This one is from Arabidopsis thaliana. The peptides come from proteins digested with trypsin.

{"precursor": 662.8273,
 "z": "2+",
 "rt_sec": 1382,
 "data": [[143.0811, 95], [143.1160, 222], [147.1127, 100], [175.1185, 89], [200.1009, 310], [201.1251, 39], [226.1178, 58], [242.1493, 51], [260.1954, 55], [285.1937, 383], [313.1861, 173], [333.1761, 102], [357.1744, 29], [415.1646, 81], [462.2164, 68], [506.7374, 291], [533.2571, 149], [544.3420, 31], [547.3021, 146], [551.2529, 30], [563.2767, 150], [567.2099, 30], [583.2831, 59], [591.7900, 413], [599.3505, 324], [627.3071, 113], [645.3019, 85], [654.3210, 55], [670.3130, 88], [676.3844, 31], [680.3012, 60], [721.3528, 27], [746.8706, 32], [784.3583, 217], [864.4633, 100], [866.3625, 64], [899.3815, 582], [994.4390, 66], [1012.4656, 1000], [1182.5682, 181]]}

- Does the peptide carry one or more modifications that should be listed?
  No.

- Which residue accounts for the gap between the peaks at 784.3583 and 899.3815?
  Difference 115.0232, in line with aspartate (D) (residue mass 115.0269).

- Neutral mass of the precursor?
  Taking the proton mass 1.00728 off the m/z and then multiplying by 2 gives 1323.640 Da.

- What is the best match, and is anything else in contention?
    AAGILDNHAEGEK - almost certain

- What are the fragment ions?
  b2 at 143.08; y1 at 147.11; b3 at 200.10; int AGI at 242.15; a4 at 285.19; b4 at 313.19; y3 at 333.18; y4 at 462.22; y9(2+) at 506.74; y5 at 533.26; y10(2+) at 563.28; y11(2+) at 591.79; y12(2+) at 627.31; y6 at 670.31; y7 at 784.36; y8 at 899.38; y9 at 1012.47; y11 at 1182.57

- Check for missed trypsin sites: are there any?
  Zero missed sites.

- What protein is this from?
  B12D protein (AXX17_At3g42170, A0A178V7L9), residues 85 to 97 (not unique: other genes encoding it, 1).

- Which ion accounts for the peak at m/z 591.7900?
  The ion y11(2+) gives the peak at m/z 591.7900; it corresponds to the last 11 residues (GILDNHAEGEK), charge 2+.